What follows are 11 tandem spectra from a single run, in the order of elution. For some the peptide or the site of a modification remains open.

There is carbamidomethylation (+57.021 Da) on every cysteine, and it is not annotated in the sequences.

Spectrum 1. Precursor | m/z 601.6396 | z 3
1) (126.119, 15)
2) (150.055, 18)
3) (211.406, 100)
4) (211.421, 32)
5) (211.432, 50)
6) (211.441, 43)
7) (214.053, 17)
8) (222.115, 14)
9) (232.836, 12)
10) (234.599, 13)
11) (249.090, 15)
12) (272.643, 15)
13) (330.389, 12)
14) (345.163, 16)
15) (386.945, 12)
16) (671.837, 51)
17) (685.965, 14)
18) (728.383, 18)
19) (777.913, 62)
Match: TM(ox)VINSPQGLREANEK [60%]
Identified fragments: 222.115 = y4-H2O++ | 249.090 = b2 | 671.837 = b12++ | 728.383 = y13++ | 777.913 = y14++

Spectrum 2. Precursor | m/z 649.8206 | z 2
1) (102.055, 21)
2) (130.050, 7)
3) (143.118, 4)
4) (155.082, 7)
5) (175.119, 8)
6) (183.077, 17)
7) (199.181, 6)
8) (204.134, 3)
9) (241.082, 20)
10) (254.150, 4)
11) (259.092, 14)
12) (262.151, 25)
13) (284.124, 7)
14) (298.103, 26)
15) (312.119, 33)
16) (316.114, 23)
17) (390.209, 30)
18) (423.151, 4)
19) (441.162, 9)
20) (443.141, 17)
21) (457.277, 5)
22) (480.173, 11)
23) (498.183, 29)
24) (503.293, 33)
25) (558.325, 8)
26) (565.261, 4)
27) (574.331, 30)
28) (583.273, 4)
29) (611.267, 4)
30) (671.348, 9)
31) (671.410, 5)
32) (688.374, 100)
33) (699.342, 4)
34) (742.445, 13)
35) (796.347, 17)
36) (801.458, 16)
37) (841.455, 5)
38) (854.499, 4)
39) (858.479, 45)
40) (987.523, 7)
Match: (pyro)-QAEEGINALQSR [99%]
Molecular formula: C53H87N17O21
Calculated monoisotopic mass: 1297.6262 Da
Precursor mass error: +0.3 ppm
Share of listed intensity explained: 87%
Identified fragments: 102.055 = imm. E | 155.082 = a2 | 175.119 = y1 | 183.077 = b2 | 241.082 = internal EE-H2O | 259.092 = internal EE | 262.151 = y2 | 284.124 = a3 | 298.103 = internal EEG-H2O | 312.119 = b3 | 316.114 = internal EEG | 390.209 = y3 | 423.151 = b4-H2O | 441.162 = b4 | 480.173 = b5-H2O | 498.183 = b5 | 503.293 = y4 | 574.331 = y5 | 583.273 = a6 | 611.267 = b6 | 671.348 = y6-NH3 | 688.374 = y6 | 796.347 = b8 | 801.458 = y7 | 841.455 = y8-NH3 | 858.479 = y8 | 987.523 = y9

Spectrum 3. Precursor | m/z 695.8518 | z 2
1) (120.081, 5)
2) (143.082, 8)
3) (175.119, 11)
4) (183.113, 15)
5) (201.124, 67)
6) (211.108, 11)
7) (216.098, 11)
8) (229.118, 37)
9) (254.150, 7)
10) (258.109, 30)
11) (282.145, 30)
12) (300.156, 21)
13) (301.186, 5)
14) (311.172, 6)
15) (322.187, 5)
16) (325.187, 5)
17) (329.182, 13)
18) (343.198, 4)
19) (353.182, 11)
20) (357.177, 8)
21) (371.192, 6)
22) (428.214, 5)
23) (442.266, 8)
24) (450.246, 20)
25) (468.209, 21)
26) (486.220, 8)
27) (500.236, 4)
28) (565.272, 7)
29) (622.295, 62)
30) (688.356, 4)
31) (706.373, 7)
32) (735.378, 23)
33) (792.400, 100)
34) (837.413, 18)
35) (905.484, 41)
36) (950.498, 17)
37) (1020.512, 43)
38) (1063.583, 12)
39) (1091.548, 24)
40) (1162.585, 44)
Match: EVAADLGIGDQFR [99%]
Molecular formula: C60H95N17O21
Calculated monoisotopic mass: 1389.6888 Da
Precursor mass error: +0.1 ppm
Share of listed intensity explained: 83%
Identified fragments: 120.081 = imm. F | 143.082 = internal AA | 175.119 = y1 | 201.124 = a2 | 211.108 = b2-H2O | 229.118 = b2 | 258.109 = internal AAD | 282.145 = b3-H2O | 300.156 = b3 | 322.187 = y2 | 343.198 = a4 | 353.182 = b4-H2O | 357.177 = internal VAAD | 371.192 = b4 | 450.246 = y3 | 468.209 = b5-H2O | 486.220 = b5 | 565.272 = y4 | 622.295 = y5 | 735.378 = y6 | 792.400 = y7 | 905.484 = y8 | 1020.512 = y9 | 1091.548 = y10 | 1162.585 = y11
Another precursor seems to contribute: NTLLIMTSNIGSK [z=2] - 216.098 = b2 | 329.182 = b3 | 442.266 = b4 | 706.373 = y7 | 837.413 = y8 | 950.498 = y9 | 1063.583 = y10

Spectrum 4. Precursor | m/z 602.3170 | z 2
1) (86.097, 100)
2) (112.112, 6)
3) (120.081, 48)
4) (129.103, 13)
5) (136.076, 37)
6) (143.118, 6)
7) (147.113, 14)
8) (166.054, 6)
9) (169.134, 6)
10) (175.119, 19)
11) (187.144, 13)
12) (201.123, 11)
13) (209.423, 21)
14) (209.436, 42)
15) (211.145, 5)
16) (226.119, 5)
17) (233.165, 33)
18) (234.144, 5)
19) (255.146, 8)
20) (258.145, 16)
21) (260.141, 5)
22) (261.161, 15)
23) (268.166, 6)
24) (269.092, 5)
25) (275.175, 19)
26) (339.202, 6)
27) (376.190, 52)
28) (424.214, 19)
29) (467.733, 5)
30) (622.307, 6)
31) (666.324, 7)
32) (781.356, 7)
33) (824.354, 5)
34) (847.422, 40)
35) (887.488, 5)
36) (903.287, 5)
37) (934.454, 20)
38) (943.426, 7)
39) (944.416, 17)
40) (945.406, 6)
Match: VGISPQWFNR [90%]
Molecular formula: C56H82N16O14
Calculated monoisotopic mass: 1202.6196 Da
Precursor mass error: -0.2 ppm
Share of listed intensity explained: 46%
Identified fragments: 86.097 = imm. L/I | 120.081 = imm. F | 129.103 = a2 | 175.119 = y1 | 201.123 = internal IS | 226.119 = internal PQ | 258.145 = internal GIS | 339.202 = b4-H2O | 424.214 = y6++ | 467.733 = y7++ | 622.307 = y4 | 847.422 = y6 | 934.454 = y7

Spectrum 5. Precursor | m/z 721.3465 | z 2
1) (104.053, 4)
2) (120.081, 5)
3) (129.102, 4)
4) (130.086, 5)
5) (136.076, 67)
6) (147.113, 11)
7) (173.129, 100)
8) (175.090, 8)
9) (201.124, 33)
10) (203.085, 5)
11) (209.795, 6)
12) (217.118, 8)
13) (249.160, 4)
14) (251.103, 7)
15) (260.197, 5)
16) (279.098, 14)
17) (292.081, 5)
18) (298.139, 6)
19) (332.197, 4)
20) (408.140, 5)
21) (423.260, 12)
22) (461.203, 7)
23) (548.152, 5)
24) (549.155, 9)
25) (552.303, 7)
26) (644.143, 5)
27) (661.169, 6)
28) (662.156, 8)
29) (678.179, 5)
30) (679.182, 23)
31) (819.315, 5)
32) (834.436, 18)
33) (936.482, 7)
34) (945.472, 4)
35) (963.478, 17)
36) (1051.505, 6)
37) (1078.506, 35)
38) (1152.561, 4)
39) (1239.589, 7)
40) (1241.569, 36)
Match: SLYDENPAEYLK [99%]
Molecular formula: C65H96N14O23
Calculated monoisotopic mass: 1440.6773 Da
Precursor mass error: +0.8 ppm
Share of listed intensity explained: 74%
Identified fragments: 129.102 = y1-H2O | 130.086 = y1-NH3 | 136.076 = imm. Y | 147.113 = y1 | 173.129 = a2 | 201.124 = b2 | 251.103 = internal YD-CO | 260.197 = y2 | 279.098 = internal YD | 298.139 = internal PAE | 408.140 = internal YDE | 423.260 = y3 | 461.203 = b4-H2O | 552.303 = y4 | 834.436 = y7 | 945.472 = y8-H2O | 963.478 = y8 | 1078.506 = y9 | 1241.569 = y10

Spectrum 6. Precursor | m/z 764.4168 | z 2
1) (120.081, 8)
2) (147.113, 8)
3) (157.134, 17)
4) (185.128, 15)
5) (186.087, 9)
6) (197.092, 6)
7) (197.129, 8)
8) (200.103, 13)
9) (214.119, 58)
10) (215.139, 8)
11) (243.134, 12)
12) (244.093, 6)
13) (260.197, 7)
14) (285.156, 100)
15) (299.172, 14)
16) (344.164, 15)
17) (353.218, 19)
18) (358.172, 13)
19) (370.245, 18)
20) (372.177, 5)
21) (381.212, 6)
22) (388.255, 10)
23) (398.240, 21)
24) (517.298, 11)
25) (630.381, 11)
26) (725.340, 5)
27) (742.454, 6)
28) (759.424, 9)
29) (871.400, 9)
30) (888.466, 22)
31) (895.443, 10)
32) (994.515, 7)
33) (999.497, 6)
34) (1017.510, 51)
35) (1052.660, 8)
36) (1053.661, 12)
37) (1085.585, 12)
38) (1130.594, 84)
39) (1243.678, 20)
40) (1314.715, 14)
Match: VNAIIEEELEQIK [99%]
Molecular formula: C67H114N16O24
Calculated monoisotopic mass: 1526.8192 Da
Precursor mass error: -0.1 ppm
Share of listed intensity explained: 79%
Identified fragments: 147.113 = y1 | 157.134 = internal AI-CO | 185.128 = internal AI | 186.087 = internal NA | 197.092 = b2-NH3 | 214.119 = b2 | 215.139 = internal IE-CO | 243.134 = internal IE | 260.197 = y2 | 285.156 = b3 | 299.172 = internal NAI | 370.245 = y3-H2O | 372.177 = internal IEE | 381.212 = b4-NH3 | 388.255 = y3 | 398.240 = b4 | 517.298 = y4 | 630.381 = y5 | 759.424 = y6 | 888.466 = y7 | 994.515 = b9-NH3 | 999.497 = y8-H2O | 1017.510 = y8 | 1130.594 = y9 | 1243.678 = y10 | 1314.715 = y11

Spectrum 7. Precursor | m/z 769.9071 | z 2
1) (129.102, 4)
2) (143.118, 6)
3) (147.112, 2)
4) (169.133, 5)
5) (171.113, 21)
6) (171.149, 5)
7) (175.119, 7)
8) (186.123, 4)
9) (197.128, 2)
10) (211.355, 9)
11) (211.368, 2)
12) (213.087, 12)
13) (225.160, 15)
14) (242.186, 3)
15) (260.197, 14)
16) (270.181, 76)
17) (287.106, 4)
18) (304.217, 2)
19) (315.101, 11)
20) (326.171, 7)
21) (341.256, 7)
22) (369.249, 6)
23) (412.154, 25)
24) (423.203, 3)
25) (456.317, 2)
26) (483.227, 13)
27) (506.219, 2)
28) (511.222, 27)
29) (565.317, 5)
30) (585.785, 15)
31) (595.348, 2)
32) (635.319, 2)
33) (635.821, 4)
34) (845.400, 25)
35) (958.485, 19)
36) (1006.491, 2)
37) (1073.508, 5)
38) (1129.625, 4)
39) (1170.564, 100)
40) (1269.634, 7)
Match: GLVVPDLPLEESDR [99%]
Molecular formula: C67H111N17O24
Calculated monoisotopic mass: 1537.7988 Da
Precursor mass error: +0.6 ppm
Share of listed intensity explained: 68%
Identified fragments: 143.118 = a2 | 169.133 = internal VP-CO | 171.113 = b2 | 175.119 = y1 | 197.128 = internal VP | 213.087 = internal PD | 242.186 = a3 | 270.181 = b3 | 326.171 = internal PDL | 341.256 = a4 | 369.249 = b4 | 423.203 = y7++ | 506.219 = y4 | 585.785 = y10++ | 635.319 = y11++ | 845.400 = y7 | 958.485 = y8 | 1073.508 = y9 | 1170.564 = y10 | 1269.634 = y11

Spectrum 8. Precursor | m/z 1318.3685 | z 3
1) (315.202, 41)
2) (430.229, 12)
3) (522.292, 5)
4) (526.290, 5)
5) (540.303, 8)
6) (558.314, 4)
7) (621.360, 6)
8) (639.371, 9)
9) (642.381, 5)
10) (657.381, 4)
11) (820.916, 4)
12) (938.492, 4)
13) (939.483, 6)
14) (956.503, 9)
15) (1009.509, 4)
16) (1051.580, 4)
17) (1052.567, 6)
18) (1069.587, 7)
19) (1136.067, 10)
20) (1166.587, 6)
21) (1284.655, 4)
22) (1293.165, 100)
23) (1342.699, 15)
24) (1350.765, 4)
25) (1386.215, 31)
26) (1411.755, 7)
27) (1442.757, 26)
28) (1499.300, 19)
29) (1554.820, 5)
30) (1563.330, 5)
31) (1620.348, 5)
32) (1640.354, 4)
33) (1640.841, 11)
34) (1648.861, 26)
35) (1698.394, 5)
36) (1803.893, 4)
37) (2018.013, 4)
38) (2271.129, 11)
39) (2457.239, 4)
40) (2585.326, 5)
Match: LLETTVGNQLLSVPGVSQVTLYGGDERQEQVLVDPAK [90%]
Molecular formula: C173H286N46O59
Calculated monoisotopic mass: 3952.0793 Da
Precursor mass error: +1.1 ppm
Share of listed intensity explained: 89%
Identified fragments: 315.202 = y3 | 430.229 = y4 | 540.303 = b5-H2O | 558.314 = b5 | 639.371 = b6-H2O | 642.381 = y6 | 657.381 = b6 | 820.916 = y15++ | 938.492 = b9-H2O | 939.483 = b9-NH3 | 956.503 = b9 | 1009.509 = y18++ | 1051.580 = b10-H2O | 1052.567 = b10-NH3 | 1069.587 = b10 | 1166.587 = y21++ | 1284.655 = y24-NH3++ | 1293.165 = y24++ | 1342.699 = y25++ | 1350.765 = b13-H2O | 1386.215 = y26++ | 1411.755 = y12 | 1442.757 = y27++ | 1499.300 = y28++ | 1554.820 = y29-NH3++ | 1563.330 = y29++ | 1620.348 = y30++ | 1640.354 = y31-NH3++ | 1648.861 = y31++ | 1698.394 = y32++ | 1803.893 = y16 | 2018.013 = y18 | 2585.326 = y24

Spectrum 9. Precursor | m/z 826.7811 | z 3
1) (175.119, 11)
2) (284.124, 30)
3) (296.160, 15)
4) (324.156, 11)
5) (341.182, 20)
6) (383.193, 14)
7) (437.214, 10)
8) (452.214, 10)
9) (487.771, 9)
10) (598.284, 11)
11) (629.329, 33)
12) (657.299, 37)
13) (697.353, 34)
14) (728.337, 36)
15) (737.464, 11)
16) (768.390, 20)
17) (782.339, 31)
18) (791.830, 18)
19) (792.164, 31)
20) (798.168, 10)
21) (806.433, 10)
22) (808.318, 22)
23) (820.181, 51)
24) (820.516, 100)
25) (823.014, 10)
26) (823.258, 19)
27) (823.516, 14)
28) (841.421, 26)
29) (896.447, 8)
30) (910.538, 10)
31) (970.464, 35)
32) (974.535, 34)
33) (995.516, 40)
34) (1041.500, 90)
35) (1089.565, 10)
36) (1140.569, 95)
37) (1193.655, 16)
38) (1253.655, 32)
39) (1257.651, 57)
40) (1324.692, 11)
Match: (pyro)-QLASSQVAQVLIPADPAAAASVLM(ox)K [90%]
Molecular formula: C109H184N28O35S
Calculated monoisotopic mass: 2477.3200 Da
Precursor mass error: +0.6 ppm
Share of listed intensity explained: 32%
Identified fragments: 284.124 = internal PAD | 296.160 = b3 | 383.193 = b4 | 452.214 = b5-H2O | 487.771 = y10++ | 598.284 = b6 | 629.329 = y13++ | 697.353 = b7 | 768.390 = b8 | 896.447 = b9 | 910.538 = y10-CH4SO | 974.535 = y10 | 995.516 = b10 | 1089.565 = y11 | 1193.655 = y13-CH4SO | 1257.651 = y13

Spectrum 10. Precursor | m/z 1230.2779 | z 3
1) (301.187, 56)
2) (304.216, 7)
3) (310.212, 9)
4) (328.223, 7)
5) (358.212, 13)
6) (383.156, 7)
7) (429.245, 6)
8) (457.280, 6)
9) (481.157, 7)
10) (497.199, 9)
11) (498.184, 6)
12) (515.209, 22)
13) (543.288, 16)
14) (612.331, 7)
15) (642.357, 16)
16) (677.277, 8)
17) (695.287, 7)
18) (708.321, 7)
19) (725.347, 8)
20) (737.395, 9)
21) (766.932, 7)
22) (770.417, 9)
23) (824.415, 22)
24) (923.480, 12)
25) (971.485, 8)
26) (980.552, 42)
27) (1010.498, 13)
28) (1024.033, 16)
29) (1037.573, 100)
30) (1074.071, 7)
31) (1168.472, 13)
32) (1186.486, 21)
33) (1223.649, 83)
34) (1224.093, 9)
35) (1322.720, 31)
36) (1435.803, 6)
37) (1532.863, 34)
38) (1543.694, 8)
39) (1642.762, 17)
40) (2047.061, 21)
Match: YSDDTIFESGAPIFVPDSTNPIVWGPLQVNQPGK [90%]
Molecular formula: C169H250N40O53
Calculated monoisotopic mass: 3687.8097 Da
Precursor mass error: +0.6 ppm
Share of listed intensity explained: 82%
Identified fragments: 301.187 = y3 | 310.212 = internal PIV | 358.212 = internal PIF | 429.245 = y4 | 457.280 = internal PIFV | 481.157 = b4 | 515.209 = internal PDSTN | 543.288 = y5 | 612.331 = y11++ | 642.357 = y6 | 677.277 = b6-H2O | 695.287 = b6 | 766.932 = y14++ | 770.417 = y7 | 980.552 = y9 | 1024.033 = y19++ | 1037.573 = y10 | 1168.472 = b11-H2O | 1186.486 = b11 | 1223.649 = y11 | 1322.720 = y12 | 1435.803 = y13 | 1532.863 = y14 | 1543.694 = b14 | 1642.762 = b15 | 2047.061 = y19

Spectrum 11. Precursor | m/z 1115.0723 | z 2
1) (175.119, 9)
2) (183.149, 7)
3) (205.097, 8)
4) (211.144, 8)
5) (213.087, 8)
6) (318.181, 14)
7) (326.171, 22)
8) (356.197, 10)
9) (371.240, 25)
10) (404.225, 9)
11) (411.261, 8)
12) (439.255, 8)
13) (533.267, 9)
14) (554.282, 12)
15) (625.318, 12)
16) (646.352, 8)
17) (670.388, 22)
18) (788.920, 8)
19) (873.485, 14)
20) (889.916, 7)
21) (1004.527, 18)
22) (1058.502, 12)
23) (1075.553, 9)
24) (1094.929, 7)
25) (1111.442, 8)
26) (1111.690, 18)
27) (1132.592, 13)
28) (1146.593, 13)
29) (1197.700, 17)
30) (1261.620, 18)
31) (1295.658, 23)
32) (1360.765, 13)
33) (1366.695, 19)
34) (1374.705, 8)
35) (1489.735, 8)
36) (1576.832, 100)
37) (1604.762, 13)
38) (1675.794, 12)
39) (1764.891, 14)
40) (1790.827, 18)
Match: GFLFGMPLAYQMNAGFIPVR [99%]
Molecular formula: C106H157N25O24S2
Calculated monoisotopic mass: 2228.1275 Da
Precursor mass error: +1.2 ppm
Share of listed intensity explained: 45%
Identified fragments: 175.119 = y1 | 183.149 = internal PL-CO | 205.097 = b2 | 211.144 = internal PL | 318.181 = b3 | 371.240 = y3 | 788.920 = y14++ | 1004.527 = y9 | 1132.592 = y10 | 1295.658 = y11 | 1366.695 = y12 | 1576.832 = y14 | 1764.891 = y16

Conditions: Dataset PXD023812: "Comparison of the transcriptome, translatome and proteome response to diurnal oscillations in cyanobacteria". Origin (species): Synechocystis sp. PCC 6803 substr. GT-I. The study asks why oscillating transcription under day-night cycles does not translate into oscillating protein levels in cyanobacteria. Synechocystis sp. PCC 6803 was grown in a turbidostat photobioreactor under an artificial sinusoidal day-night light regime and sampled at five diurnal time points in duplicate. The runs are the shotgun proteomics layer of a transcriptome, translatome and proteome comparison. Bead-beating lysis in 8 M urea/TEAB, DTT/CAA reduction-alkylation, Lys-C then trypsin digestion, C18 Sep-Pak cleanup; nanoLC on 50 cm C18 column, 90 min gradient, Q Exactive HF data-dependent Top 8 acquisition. Recorded for this sample: strain: PCC 6803 substrain GT-I; material: cells; medium: BG-11; setting: turbidostat photobioreactor, artificial day-night light regime, 7% CO2. The protease here was trypsin. For these measurements the instrument was Q Exactive HF and fragmentation was done by HCD.